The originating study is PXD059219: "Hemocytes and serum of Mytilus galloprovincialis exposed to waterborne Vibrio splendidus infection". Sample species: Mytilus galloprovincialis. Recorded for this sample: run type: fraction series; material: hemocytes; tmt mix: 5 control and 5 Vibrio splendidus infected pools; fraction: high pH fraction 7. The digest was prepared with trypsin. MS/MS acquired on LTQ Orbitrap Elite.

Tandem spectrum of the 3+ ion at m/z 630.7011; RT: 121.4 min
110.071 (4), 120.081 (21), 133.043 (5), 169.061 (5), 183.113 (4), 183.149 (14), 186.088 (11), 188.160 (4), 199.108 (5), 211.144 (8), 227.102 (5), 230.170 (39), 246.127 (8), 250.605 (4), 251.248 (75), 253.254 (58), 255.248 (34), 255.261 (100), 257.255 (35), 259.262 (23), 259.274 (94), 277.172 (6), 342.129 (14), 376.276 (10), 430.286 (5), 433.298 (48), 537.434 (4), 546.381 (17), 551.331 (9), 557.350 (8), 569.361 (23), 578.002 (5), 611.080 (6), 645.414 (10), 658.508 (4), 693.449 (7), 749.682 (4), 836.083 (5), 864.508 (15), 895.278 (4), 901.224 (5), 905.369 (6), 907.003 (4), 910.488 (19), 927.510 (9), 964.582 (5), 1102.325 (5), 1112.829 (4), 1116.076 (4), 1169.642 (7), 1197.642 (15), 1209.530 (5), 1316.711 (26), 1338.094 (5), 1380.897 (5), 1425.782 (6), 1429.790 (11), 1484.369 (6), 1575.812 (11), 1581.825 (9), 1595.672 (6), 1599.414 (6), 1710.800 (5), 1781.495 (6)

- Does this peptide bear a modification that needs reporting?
  Yes, modified as follows: a TMT 6/10/11-plex tag on the N-terminus and a TMT 6/10/11-plex tag on K13.

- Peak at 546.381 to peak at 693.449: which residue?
  The gap is 147.068, which matches phenylalanine (F), residue mass 147.068.

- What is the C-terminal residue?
  K (lysine).

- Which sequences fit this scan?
  [TMT6plex]-SLRPEDVGNFIGK[TMT6plex]
Probability correct: 0.99

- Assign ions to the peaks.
    433.298 y2
  230.170 whole tag
  569.361 b3-NH3
  120.081 imm(F)
  910.488 b6-NH3
  546.381 y3
  1197.642 b9
  864.508 y6
  376.276 y1
  927.510 b6
  693.449 y4
  1169.642 a9
  430.286 b2

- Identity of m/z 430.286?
  The peak at m/z 430.286 is assigned to b2, which represents the first 2 residues (SL), charge 1+.